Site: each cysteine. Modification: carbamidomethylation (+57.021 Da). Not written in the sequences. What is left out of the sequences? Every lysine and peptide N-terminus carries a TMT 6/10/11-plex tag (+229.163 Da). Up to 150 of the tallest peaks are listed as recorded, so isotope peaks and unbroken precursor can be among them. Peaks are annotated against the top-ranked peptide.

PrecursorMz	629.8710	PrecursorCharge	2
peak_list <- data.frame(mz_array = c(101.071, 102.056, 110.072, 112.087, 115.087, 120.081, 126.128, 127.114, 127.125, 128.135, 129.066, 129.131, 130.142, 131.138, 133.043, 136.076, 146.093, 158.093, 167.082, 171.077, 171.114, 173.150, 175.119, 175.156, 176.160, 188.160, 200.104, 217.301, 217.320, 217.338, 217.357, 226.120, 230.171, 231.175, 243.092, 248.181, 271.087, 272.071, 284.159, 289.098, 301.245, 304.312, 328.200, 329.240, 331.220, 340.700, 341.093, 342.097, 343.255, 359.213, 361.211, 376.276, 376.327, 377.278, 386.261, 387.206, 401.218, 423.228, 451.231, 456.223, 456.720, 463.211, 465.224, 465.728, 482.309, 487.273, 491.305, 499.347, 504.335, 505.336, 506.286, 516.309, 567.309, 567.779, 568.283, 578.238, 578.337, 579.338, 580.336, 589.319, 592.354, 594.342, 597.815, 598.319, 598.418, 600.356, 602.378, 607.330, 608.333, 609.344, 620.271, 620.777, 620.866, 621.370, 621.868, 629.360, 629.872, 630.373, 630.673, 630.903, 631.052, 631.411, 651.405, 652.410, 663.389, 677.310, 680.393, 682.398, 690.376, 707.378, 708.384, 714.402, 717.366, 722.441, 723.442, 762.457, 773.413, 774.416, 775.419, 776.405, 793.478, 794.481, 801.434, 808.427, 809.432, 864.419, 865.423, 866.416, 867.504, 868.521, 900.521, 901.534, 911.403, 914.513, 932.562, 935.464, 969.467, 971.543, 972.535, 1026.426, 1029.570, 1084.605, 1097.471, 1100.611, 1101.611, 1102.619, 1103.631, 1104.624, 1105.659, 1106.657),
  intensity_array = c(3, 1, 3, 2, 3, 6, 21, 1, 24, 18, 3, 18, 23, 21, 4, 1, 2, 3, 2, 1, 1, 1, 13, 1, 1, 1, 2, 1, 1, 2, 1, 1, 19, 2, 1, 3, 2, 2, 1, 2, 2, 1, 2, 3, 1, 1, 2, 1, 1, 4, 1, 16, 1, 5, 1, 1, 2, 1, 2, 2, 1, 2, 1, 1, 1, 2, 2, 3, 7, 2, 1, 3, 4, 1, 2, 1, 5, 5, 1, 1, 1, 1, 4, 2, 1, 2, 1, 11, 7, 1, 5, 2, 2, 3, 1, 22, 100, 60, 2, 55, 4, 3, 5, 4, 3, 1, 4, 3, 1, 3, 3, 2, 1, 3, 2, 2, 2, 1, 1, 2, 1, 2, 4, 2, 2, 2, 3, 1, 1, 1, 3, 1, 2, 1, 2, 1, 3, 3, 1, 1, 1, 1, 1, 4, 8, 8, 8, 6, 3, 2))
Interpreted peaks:
175.119	y1
900.521	y8
359.213	b1
487.273	b2
600.356	b3
714.402	b4
801.434	b5
914.513	b6
971.543	b7
1084.605	b8
158.093	y1-NH3
328.200	y3-NH3
331.220	a1
620.866	precursor-H2O^2+
629.872	precursor^2+
101.071	Imm-Q
102.056	Imm-E
112.087	Imm-R-NH3
230.171	intact tag
126.128	reporter
127.125	reporter
128.135	reporter
129.131	reporter
130.142	reporter
131.138	reporter
231.175	intact tag isotope
621.370	precursor-H2O^2+ isotope
621.868	precursor-H2O^2+ 2nd isotope
630.373	precursor^2+ isotope
Best hit: EQLNSIGLR (fairly high, 90%)
PTMs: only the fixed ones; Chemical formula: C51[13C]4H96N15[15N]O17; Share of listed intensity explained: 49%; Bond coverage: 8 of 8

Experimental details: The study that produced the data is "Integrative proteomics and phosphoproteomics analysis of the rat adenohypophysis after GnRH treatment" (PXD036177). Organism: Rattus norvegicus. Recorded for this sample: material: adenohypophysis; multiplexed conditions: negative control and GnRH (gonadorelin) treated. Proteolysis was carried out with trypsin. The measurements used Q Exactive HF as the mass spectrometer and HCD for fragmentation.